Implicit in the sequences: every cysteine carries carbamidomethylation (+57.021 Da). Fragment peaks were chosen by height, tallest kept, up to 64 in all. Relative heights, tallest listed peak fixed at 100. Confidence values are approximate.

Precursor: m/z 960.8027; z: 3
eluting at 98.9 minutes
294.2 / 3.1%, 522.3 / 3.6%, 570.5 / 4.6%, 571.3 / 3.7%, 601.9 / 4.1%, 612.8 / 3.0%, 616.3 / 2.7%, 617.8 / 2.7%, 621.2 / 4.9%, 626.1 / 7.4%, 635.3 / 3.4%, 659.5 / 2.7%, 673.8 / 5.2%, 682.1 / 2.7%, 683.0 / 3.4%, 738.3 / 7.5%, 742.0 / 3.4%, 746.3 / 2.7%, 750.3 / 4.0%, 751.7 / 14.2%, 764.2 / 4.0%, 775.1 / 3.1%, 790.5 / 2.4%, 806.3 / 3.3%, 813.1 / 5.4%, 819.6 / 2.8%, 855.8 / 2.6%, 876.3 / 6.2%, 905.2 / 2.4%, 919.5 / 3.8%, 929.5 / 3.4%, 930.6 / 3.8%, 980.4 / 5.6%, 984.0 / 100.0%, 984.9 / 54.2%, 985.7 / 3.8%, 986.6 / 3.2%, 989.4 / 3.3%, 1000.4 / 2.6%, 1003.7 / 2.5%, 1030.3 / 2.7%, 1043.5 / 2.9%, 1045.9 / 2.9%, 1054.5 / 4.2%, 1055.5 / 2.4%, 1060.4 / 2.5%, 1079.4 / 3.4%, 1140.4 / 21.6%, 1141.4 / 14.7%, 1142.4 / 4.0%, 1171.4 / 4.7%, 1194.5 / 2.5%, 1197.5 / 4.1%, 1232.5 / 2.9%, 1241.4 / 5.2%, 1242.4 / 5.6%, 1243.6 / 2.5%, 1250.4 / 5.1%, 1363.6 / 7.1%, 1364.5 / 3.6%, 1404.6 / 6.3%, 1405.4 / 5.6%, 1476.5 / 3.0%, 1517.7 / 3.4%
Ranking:
#1 GHVDLIESEVNGLLYTPDDYGDFIAK [0.99]
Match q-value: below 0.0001; From protein: Glycosyltransferase, group 1 family protein (HMPREF0389_01549, D6GTW0); Protein positions: 306-331; Protein's organism: Filifactor alocis; Order taken from the database: G1-V3, D4-I6, S8-E9, N11-G12, Y20-K26
Annotation: y10 1140.4, y10 isotope 1141.4, b13 1363.6, y12 1404.6, b9 980.4, y12 isotope 1405.4, y7 813.1, y11 1241.4, b12 1250.4, b7 764.2, b17++ 919.5, b13 isotope 1364.5, b10 1079.4, y13 1517.7, b6 635.3, b3 294.2, b14 1476.5, b12-H2O 1232.5, y9 1043.5, b7-H2O 746.3

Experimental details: Origin (species): Filifactor alocis. Sample conditions: material: cells; medium: fastidious anaerobe agar; time: 3 days; extract: tryptic digest (PreOmics iST). Protease for the digest: trypsin. Which instrument and fragmentation? Orbitrap Fusion and HCD. MS2 resolution: low (0.5 m/z tolerance).